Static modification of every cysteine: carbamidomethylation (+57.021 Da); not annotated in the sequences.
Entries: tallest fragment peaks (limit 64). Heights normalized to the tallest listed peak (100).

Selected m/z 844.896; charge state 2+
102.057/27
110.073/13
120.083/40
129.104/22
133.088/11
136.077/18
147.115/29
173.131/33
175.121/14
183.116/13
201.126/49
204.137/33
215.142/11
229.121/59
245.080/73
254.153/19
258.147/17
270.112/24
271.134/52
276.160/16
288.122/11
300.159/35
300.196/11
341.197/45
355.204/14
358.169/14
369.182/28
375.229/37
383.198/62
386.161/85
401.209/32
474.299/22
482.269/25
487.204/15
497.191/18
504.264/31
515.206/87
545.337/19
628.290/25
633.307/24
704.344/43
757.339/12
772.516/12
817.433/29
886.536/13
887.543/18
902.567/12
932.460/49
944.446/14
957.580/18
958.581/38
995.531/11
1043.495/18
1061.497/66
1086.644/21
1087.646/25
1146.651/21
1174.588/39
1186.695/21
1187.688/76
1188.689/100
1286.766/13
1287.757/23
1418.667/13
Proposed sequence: [+27.9949]-IEDELEDLAEYHGK - high, 85%
Theoretical neutral mass: 1687.7577 Da
Bond coverage: 12 of 13
Residues the ladder does not order: I1-E2
Fragment assignments:
102.057 → imm(E)
110.073 → imm(H)
129.104 → y(1)-H2O
136.077 → imm(Y)
147.115 → y(1)
204.137 → y(2)
271.134 → b(2)
300.159 → internal-DLA
341.197 → y(3)
358.169 → a(3)
386.161 → b(3)
487.204 → internal-EYHG
497.191 → b(4)-H2O
504.264 → y(4)
515.206 → b(4)
628.290 → b(5)
633.307 → y(5)
704.344 → y(6)
757.339 → b(6)
817.433 → y(7)
932.460 → y(8)
1043.495 → y(9)-H2O
1061.497 → y(9)
1174.588 → y(10)
1418.667 → y(12)

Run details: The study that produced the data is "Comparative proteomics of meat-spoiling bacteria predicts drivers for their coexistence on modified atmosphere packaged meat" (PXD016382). Conditions of this sample: material: bacterial cells; medium: meat simulation medium; time: exponential growth phase. The proteins had been digested by trypsin. Precursors were fragmented using HCD; instrument: Q Exactive HF-X.